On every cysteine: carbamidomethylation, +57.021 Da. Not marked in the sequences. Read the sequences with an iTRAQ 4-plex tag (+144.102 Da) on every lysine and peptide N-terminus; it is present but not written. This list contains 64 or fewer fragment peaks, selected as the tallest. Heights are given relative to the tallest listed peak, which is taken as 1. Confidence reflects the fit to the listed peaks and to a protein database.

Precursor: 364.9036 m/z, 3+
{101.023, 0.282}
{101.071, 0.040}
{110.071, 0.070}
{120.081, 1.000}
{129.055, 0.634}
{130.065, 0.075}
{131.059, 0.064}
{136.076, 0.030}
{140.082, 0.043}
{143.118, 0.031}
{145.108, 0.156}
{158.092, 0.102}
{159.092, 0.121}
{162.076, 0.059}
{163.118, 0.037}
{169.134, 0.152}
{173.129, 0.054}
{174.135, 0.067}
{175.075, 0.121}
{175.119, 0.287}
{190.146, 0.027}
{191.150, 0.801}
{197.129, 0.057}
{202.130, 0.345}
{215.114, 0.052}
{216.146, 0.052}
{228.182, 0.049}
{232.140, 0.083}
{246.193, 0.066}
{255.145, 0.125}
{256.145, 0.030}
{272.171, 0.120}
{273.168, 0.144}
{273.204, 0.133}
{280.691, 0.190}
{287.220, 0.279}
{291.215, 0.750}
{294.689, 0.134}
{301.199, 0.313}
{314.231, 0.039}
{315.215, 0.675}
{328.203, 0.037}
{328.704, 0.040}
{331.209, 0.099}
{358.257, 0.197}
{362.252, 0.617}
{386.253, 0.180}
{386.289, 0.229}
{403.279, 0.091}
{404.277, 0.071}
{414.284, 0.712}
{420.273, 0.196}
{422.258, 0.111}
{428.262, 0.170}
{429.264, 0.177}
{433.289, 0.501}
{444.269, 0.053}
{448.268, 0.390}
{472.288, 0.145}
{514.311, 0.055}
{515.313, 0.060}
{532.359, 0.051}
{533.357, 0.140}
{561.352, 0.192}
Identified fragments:
291.215: y1
362.252: y2
433.289: y3
532.359: y4
202.130: b1
301.199: b2
448.268: b3
561.352: b4
174.135: a1
273.204: a2
420.273: a3
533.357: a4
120.081: immonium F
145.108: whole tag
Call: GVFIVAAK (prob. 0.99)
Modifications: only the fixed ones | Precursor error: -5.2 ppm | Matched intensity: 39% | Bond coverage: 7 of 7 | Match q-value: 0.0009 | Measured neutral mass: 1091.689 Da | Order not fixed by the main ion series: none

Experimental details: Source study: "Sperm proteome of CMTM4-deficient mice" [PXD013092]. Biological source: Mus musculus. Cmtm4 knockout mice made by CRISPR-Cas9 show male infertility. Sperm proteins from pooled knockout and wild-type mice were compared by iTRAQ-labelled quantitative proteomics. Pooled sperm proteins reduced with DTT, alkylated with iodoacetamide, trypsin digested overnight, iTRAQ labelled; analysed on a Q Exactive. Conditions of this sample: material: sperm; itraq mix: Cmtm4 knockout and wild type. The proteins were cleaved with trypsin. Analysis was carried out on Q Exactive.